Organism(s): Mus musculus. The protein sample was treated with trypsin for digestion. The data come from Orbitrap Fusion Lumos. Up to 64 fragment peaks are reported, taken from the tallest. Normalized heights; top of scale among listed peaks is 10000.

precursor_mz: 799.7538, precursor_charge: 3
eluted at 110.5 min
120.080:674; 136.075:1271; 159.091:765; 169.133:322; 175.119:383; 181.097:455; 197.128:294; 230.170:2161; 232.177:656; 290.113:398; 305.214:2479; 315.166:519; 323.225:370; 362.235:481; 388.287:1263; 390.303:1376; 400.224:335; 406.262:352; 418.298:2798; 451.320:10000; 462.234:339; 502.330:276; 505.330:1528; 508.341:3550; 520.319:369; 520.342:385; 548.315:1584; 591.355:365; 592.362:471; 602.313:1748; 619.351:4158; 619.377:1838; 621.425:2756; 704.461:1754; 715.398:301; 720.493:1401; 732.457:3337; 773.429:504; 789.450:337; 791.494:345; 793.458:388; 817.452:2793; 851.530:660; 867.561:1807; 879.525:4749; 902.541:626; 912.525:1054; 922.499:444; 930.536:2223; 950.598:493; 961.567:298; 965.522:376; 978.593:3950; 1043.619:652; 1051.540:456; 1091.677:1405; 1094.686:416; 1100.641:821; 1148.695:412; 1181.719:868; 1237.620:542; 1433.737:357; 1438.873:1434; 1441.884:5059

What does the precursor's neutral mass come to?
It is 2396.240 Da, since (m/z − 1.00728) × 3 gives that value.

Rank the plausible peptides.
(tmtpro)-GWAPTLIGYSM(ox)QGLC(triox)K(tmtpro) (0.90)

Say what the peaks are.
451.320 y1, 602.313 y2, 715.398 y3, 362.235 b1, 548.315 b2, 619.351 b3, 817.452 b5, 930.536 b6, 1043.619 b7, 1100.641 b8, 912.525 b6-18, 520.319 a2, 591.355 a3, 902.541 a6, 136.075 immonium Y, 159.091 immonium W, 305.214 whole tag

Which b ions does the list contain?
b1, b2, b3, b5, b6, b7 and b8.

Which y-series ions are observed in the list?
y1, y2 and y3.

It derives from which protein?
Solute carrier family 25 member 3 (Slc25a3, Q8VEM8), residues 117 to 132.

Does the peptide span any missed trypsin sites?
None present.